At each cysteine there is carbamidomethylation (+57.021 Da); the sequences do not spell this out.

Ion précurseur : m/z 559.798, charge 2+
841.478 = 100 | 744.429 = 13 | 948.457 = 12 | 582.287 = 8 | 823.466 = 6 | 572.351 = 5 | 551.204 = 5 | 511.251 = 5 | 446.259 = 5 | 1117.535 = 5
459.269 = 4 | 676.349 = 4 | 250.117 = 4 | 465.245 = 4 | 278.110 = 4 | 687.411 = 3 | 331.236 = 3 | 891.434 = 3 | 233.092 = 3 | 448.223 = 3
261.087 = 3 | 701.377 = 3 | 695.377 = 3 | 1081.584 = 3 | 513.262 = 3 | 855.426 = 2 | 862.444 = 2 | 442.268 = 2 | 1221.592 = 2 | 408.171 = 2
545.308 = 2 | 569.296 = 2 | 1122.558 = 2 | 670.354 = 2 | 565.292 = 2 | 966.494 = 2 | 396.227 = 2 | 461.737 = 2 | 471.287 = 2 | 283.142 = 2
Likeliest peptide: YNPGQIDAIK
Estimated confidence: low, 50%
Next best: YNPGQLDAIK (low, 50%)
Annotated peaks (first sequence):
a2: 250.117
b2-NH3: 261.087
b2: 278.110
internal-PGQ: 283.142
y3: 331.236
internal-PGQI: 396.227
y4: 446.259
internal-PGQID: 511.251
internal-PGQIDA: 582.287
y6: 687.411
y7: 744.429
y8-H2O: 823.466
y8: 841.478

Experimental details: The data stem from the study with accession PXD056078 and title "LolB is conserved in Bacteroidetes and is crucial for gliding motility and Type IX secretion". This sample is of Flavobacterium johnsoniae origin. Outer membrane fractions of Flavobacterium johnsoniae wild type and lolA1 or lolB1 deletion strains grown in rich CYE medium were compared by label-free proteomics. The aim was to see which outer membrane proteins and lipoproteins, especially gliding and Type IX secretion components, depend on LolA1 and LolB1. The digesting enzyme was trypsin. The instrument in this experiment was timsTOF Pro.